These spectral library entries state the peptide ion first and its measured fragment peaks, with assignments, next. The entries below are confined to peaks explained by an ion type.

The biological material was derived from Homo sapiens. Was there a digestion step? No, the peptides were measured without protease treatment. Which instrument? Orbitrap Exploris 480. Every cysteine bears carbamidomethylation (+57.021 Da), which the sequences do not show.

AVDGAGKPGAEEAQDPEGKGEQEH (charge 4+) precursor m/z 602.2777
```
101.071 4 = Imm-Q,
102.055 2 = Imm-E,
110.071 6 = Imm-H,
143.118 100 = a2,
156.077 18 = y1,
171.113 38 = b2,
173.056 4 = internal-DG,
186.124 20 = internal-GK,
215.104 3 = internal-VD,
227.103 3 = internal-PE,
244.094 6 = internal-QD,
285.120 3 = y2,
286.141 7 = b3,
301.115 3 = internal-DGAG,
315.130 4 = internal-AQD,
355.160 2 = internal-PGAE,
392.683 2 = y7++,
484.202 4 = internal-PGAEE,
505.731 39 = y9++,
563.244 5 = y10++,
599.239 7 = y5,
627.278 3 = y11++,
662.791 4 = y12++,
664.971 9 = y19+++,
688.649 3 = y20+++,
688.982 6 = y20+++ M+1,
707.656 21 = y21+++,
745.997 95 = y22+++,
784.359 6 = y7,
791.834 2 = y14++,
855.859 2 = y16++,
895.396 4 = y8-H2O,
895.884 4 = y17-NH3++,
904.394 45 = y17++,
913.400 4 = y8,
1010.455 17 = y9,
1125.481 6 = y10
```
Posterior probability: 0.99

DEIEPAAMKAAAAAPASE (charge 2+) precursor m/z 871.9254
```
217.082 8 = a2,
235.093 19 = y2,
240.135 6 = internal-PAA,
245.077 29 = b2,
256.129 13 = internal-PAS,
358.161 20 = b3,
385.173 9 = y4-H2O,
403.183 100 = y4,
474.220 16 = y5,
726.339 7 = b7,
857.373 8 = b8,
1127.542 6 = b11,
1198.583 6 = b12,
1256.637 26 = y14,
1269.621 8 = b13,
1340.656 28 = b14
```
Posterior probability: 0.90